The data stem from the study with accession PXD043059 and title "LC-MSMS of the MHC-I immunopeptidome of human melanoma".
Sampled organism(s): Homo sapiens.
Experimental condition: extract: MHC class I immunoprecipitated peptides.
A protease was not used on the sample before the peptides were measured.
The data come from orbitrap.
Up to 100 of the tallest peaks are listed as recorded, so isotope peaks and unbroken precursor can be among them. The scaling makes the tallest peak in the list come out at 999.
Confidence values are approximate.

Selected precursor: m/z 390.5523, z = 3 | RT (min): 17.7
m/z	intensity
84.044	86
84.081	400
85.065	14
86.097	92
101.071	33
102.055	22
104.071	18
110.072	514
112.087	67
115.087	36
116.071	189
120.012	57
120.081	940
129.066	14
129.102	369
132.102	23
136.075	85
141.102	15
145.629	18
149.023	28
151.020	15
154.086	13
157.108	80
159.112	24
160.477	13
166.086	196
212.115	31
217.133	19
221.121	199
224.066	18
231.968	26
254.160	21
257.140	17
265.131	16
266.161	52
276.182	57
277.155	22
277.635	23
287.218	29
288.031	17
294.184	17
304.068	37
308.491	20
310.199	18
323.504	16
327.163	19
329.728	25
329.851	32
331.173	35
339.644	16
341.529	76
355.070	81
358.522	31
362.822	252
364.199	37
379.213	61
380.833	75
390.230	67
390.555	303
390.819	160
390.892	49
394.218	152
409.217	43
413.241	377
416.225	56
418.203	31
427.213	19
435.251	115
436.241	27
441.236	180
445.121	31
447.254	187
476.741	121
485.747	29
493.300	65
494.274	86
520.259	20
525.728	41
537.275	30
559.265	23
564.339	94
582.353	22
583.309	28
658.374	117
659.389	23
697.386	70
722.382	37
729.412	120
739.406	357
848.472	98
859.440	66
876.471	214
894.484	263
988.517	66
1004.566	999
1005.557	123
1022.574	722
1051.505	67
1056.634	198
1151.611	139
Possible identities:
1. RFHAARHKF | secure, 99%
Mods: none; Molecular formula: C54H80N20O10; Calculated mass: 1168.6366 Da; Cleavages seen: 6 of 8; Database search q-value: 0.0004; Species: Homo sapiens
Assignments: 166.086 y1; 294.184 y2; 658.374 y5; 729.412 y6; 441.236 b3; 221.121 b3^2+; 583.309 b5; 739.406 b6; 876.471 b7; 1004.566 b8; 277.155 y2-NH3; 212.115 b3-H2O^2+; 722.382 b6-NH3; 859.440 b7-NH3; 494.274 b8-NH3^2+; 276.182 a2; 413.241 a3; 848.472 a7; 390.555 precursor^3+; 266.161 internal HK; 436.241 internal HAAR; 493.300 internal ARHK; 84.081 imm. K-NH3; 110.072 imm. H; 112.087 imm. R-NH3; 120.081 imm. F; 390.892 precursor^3+ iso1